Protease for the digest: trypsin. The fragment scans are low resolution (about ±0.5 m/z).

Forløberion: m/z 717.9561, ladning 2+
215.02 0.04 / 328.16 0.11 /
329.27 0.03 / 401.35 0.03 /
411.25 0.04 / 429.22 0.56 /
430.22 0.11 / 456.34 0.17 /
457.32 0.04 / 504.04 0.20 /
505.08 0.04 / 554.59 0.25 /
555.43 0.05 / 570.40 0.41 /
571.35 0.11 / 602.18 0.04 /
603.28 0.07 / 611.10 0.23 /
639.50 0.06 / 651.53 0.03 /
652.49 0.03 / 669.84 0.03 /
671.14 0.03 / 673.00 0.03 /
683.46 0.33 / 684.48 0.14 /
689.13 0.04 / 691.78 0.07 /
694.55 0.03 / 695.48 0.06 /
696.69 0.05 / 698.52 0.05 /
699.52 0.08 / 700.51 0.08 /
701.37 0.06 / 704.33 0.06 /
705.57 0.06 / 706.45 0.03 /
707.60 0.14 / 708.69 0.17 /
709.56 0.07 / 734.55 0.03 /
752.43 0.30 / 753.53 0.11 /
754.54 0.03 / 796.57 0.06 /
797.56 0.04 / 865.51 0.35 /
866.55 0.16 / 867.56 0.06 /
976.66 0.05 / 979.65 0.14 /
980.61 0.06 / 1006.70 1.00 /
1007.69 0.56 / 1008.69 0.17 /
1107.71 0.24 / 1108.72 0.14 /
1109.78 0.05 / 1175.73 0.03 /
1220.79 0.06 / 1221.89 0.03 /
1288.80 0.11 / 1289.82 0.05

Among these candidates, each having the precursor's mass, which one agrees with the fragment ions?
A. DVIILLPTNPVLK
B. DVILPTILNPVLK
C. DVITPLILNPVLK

C fits best. Match counts for b and y ions: 13 for A, 16 for B and 19 for C.

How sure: 0.90
Matched peaks:
456.34	y4
570.40	y5
683.46	y6
796.57	y7
1006.70	y9
504.04	y9++
1107.71	y10
554.59	y10++
1220.79	y11
611.10	y11++
215.02	b2
328.16	b3
429.22	b4
639.50	b6
752.43	b7
865.51	b8
979.65	b9
1175.73	b11
1288.80	b12
411.25	b4-H2O
734.55	b7-H2O
401.35	a4
430.22	b4 13C
457.32	y4 13C
571.35	y5 13C
684.48	y6 13C
753.53	b7 13C
797.56	y7 13C
866.55	b8 13C
980.61	b9 13C
1007.69	y9 13C
1108.72	y10 13C
1221.89	y11 13C
1289.82	b12 13C